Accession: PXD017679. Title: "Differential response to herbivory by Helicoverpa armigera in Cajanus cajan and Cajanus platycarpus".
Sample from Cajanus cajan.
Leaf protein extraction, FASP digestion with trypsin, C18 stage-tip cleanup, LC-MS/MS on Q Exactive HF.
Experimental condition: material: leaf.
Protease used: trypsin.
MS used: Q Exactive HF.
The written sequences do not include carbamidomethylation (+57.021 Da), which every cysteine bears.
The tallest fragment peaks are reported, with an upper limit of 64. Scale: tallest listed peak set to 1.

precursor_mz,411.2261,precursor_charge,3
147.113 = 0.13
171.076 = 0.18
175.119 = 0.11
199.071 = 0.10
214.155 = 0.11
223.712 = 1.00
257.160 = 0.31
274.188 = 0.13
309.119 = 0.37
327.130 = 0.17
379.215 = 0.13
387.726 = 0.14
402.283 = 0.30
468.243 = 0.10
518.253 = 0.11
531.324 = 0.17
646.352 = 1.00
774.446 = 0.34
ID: ESQIKDEVRK (0.99)
Precursor error: -0.3 ppm
Protein: threonine--tRNA ligase (KK1_012472, A0A151TGM6)
Organism: Cajanus cajan
Measured neutral mass: 1230.656 Da
Order not fixed by the main ion series: E1-I4, V8-R9
Assigned peaks:
147.113 = 0.13 y1
171.076 = 0.18 unassigned
175.119 = 0.11 unassigned
199.071 = 0.10 b2-H2O
214.155 = 0.11 unassigned
223.712 = 1.00 unassigned
257.160 = 0.31 y4-H2O++
274.188 = 0.13 unassigned
309.119 = 0.37 unassigned
327.130 = 0.17 b3-H2O
379.215 = 0.13 y6-NH3++
387.726 = 0.14 y6++
402.283 = 0.30 y3
468.243 = 0.10 unassigned
518.253 = 0.11 unassigned
531.324 = 0.17 y4
646.352 = 1.00 y5
774.446 = 0.34 y6